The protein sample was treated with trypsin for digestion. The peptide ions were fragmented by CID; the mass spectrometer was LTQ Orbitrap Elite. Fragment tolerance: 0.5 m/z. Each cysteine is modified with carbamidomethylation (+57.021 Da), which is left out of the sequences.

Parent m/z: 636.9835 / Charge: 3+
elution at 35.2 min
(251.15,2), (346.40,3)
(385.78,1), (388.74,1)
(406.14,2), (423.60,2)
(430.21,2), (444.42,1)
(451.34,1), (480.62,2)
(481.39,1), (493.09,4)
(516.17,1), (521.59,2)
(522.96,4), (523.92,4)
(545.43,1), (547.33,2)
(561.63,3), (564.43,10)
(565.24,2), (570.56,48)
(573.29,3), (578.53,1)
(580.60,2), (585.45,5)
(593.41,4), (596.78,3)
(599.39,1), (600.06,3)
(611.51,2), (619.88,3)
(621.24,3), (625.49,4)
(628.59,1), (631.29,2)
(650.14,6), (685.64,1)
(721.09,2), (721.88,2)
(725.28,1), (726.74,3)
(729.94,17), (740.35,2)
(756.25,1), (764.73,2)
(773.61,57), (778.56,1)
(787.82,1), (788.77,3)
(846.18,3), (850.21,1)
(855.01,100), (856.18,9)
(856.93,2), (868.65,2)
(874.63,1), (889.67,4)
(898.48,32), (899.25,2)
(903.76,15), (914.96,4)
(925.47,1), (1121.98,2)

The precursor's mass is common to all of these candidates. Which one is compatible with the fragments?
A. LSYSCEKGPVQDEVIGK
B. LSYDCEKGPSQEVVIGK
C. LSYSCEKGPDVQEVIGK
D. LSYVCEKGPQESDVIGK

Answer: A (LSYSCEKGPVQDEVIGK). Totals of matched b and y ions: 19 for A, 4 for B, 15 for C and 3 for D.

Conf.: near certain, 99%
Peak labels: 493.09 [y9++], 564.43 [y15-H2O+++], 570.56 [y15+++], 585.45 [y11++], 625.49 [b11++], 650.14 [y12++], 729.94 [y13++], 740.35 [b6], 773.61 [y14++], 855.01 [y15++], 898.48 [y16++]